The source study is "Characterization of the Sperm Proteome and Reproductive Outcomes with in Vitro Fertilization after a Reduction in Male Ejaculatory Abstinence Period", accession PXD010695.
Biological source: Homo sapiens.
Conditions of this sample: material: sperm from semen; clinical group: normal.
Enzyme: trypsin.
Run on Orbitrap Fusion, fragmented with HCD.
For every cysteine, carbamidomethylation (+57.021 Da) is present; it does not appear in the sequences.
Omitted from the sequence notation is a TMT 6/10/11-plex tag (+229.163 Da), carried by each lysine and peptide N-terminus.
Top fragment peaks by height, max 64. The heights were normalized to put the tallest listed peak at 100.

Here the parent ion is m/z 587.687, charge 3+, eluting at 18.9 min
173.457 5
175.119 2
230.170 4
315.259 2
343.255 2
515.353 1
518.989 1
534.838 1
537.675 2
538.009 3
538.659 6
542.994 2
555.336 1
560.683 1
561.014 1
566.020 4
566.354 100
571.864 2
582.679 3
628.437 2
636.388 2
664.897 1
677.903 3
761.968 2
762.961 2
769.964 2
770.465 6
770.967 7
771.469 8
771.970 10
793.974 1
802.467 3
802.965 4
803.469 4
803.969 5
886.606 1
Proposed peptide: LM[Oxidation]EQQGALLKR (0.90)
Modified residues: oxidation on M2
Formula: C71[13C]8H139N19[15N]2O21S
Theoretical neutral mass: 1760.0384 Da
Intensity explained: 59%
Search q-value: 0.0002
Protein: Outer dense fiber protein 2 (ODF2, Q5BJF6)
Protein positions: 286-296
Taxon: Homo sapiens
Neutral mass: 1760.039 Da
Residues whose order the peaks leave open: G6-K10
Ion assignments:
m/z 175.119: y1 +R
m/z 886.606: y6
m/z 571.864: y8^2+ +QQ
m/z 636.388: y9^2+ +E
m/z 343.255: b1 +L
m/z 793.974: b10^2+
m/z 515.353: y2-17
m/z 628.437: y3-17
m/z 555.336: b3-64
m/z 315.259: a1
m/z 566.354: precursor-64^3+
m/z 230.170: intact tag